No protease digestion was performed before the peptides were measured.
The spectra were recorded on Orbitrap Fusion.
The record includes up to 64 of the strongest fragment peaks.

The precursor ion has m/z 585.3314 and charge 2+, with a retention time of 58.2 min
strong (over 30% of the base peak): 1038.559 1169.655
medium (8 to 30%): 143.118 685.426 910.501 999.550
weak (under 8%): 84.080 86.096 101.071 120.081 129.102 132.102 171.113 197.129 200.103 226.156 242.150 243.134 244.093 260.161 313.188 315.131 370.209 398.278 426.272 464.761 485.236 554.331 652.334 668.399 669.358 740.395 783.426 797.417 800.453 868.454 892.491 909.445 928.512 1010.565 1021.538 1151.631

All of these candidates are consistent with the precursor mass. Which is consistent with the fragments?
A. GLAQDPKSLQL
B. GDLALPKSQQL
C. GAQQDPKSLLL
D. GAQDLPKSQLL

A = GLAQDPKSLQL. Ion matches (b and y): 14 for A, 4 for B, 2 for C and 5 for D.

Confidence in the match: 99%
Marked peaks: 132.102 [y1] | 260.161 [y2] | 685.426 [y6] | 800.453 [y7] | 928.512 [y8] | 464.761 [y8++] | 999.550 [y9] | 171.113 [b2] | 242.150 [b3] | 370.209 [b4] | 485.236 [b5] | 797.417 [b8] | 910.501 [b9] | 1038.559 [b10] | 243.134 [y2-NH3] | 668.399 [y6-NH3] | 783.426 [y7-NH3] | 892.491 [b9-H2O] | 1021.538 [b10-NH3] | 143.118 [a2] | 1010.565 [a10] | 1169.655 [precursor] | 200.103 [internal AQ] | 226.156 [internal PK] | 244.093 [internal QD] | 313.188 [internal LAQ] | 315.131 [internal AQD] | 426.272 [internal PKSL] | 554.331 [internal PKSLQ] | 84.080 [immonium K-NH3] | 86.096 [immonium L/I] | 101.071 [immonium Q]